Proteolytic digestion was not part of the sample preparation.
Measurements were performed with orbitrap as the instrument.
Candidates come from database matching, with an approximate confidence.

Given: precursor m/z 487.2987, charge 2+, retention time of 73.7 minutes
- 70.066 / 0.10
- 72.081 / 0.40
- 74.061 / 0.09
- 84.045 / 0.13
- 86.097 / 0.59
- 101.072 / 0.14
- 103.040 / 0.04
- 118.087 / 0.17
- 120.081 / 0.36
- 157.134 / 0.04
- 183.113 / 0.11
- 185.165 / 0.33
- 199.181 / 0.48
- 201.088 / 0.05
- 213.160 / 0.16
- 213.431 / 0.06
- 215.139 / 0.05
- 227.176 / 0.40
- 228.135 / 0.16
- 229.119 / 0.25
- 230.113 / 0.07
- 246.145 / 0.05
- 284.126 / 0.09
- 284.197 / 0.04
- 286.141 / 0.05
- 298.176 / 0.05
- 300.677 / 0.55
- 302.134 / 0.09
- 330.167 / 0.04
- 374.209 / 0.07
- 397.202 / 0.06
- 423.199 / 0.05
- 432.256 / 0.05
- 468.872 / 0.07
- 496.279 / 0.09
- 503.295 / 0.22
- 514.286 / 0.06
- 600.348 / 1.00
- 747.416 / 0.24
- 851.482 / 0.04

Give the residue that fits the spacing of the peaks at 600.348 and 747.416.
For a gap of 147.068, the match is phenylalanine (F), with residue mass 147.068.

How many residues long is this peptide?
It has 9 residues.

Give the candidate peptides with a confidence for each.
LLFPATRGV (98%)

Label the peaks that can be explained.
70.066 -> Imm-P, 72.081 -> Imm-V, 74.061 -> Imm-T, 86.097 -> Imm-L/I, 118.087 -> y1, 120.081 -> Imm-F, 199.181 -> a2, 227.176 -> b2, 300.677 -> y6 2+, 374.209 -> y7 2+, 432.256 -> y4, 503.295 -> y5, 600.348 -> y6, 747.416 -> y7

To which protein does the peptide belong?
Tribbles homolog 1 (TRIB1, Q96RU8), residues 21 to 29.